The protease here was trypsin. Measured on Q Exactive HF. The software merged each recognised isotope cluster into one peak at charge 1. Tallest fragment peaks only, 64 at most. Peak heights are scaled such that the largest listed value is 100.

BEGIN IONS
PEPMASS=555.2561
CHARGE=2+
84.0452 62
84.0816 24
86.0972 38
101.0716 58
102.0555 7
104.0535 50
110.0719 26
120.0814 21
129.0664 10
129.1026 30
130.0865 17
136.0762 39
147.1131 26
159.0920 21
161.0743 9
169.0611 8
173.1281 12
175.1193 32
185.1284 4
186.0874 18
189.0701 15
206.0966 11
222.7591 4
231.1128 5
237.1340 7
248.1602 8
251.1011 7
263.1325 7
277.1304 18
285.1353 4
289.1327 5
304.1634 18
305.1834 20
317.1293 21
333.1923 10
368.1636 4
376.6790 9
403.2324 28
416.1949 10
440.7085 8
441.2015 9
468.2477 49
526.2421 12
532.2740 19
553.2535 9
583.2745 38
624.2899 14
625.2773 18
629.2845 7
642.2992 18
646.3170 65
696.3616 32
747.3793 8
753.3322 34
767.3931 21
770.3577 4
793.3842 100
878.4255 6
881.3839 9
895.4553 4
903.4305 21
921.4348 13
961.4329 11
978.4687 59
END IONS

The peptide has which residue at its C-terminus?
The residue is arginine (R).

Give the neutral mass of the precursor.
A neutral mass of 1108.498 Da follows from (m/z − 1.00728) × 2.

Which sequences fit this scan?
MGQFNEVER [almost certain]

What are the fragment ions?
175.1193 [y1 +R] | 304.1634 [y2 +E] | 403.2324 [y3 +V] | 532.2740 [y4 +E] | 646.3170 [y5 +N] | 793.3842 [y6 +F] | 978.4687 [y8 +GQ] | 189.0701 [b2 +MG] | 317.1293 [b3 +Q] | 629.2845 [y5-NH3] | 903.4305 [y7-H2O] | 961.4329 [y8-NH3] | 161.0743 [a2] | 289.1327 [a3] | 84.0452 [immonium E-H2O] | 101.0716 [immonium Q] | 102.0555 [immonium E] | 104.0535 [immonium M] | 120.0814 [immonium F]